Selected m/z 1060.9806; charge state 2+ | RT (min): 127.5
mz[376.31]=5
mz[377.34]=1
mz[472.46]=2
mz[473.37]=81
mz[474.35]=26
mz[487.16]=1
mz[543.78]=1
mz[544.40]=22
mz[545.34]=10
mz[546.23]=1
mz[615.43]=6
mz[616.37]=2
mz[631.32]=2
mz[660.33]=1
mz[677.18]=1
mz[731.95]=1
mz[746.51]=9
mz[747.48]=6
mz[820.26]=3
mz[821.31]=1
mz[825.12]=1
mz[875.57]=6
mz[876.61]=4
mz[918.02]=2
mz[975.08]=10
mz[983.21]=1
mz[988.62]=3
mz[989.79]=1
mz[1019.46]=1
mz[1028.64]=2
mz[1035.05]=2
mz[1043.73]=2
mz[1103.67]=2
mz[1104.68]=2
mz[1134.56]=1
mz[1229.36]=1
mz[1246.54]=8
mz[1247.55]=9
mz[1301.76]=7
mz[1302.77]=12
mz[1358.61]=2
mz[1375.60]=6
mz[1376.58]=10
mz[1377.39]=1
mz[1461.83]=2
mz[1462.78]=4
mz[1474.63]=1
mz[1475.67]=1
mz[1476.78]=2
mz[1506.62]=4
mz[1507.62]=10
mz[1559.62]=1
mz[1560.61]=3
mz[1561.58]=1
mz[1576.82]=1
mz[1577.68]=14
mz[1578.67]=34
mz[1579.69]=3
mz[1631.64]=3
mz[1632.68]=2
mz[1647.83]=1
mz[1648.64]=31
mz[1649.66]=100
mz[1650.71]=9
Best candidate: (+42.01)-MNGEADC(+57.02)PTDLEMAAPK(+229.16)
Chance of being right: 0.99
PTMs: acetylation on the N-terminus, carbamidomethylation on C7 and a TMT 6/10/11-plex tag on K17; Explained intensity: 43%; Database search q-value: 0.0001; Protein match: Nucleolar transcription factor 1 (UBTF, P17480); Residues: 1-17; Order not fixed by the main ion series: M1-C7, P8-D10
Fragment assignments: 376.31 [y1 +K(+229.16)]; 473.37 [y2 +P]; 544.40 [y3 +A]; 615.43 [y4 +A]; 746.51 [y5 +M]; 875.57 [y6 +E]; 988.62 [y7 +L]; 1301.76 [y10 +PTD]; 820.26 [b7]; 1246.54 [b11]; 1375.60 [b12 +E]; 1506.62 [b13 +M]; 1577.68 [b14 +A]; 1648.64 [b15 +A]; 1560.61 [b14-NH3]; 1631.64 [b15-NH3]; 377.34 [y1 isotope]; 616.37 [y4 isotope]; 821.31 [b7 isotope]; 989.79 [y7 isotope]; 1561.58 [b14-NH3 isotope]; 1632.68 [b15-NH3 isotope]

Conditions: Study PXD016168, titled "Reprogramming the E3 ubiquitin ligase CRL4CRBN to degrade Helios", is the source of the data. The sample is from Homo sapiens. The sample: run type: fraction series; strain: Jurkat; material: cells; health: T-cell acute lymphoblastic leukemia cell line; time: 4 hours; tmt channels: vehicle (DMSO) x3, ALV1 1 µM, ALV2 1 µM; fraction: 14. The proteins had been digested by trypsin. The spectra come from Orbitrap Fusion Lumos, and fragmentation was by CID. The fragment scans are low resolution (about ±0.5 m/z).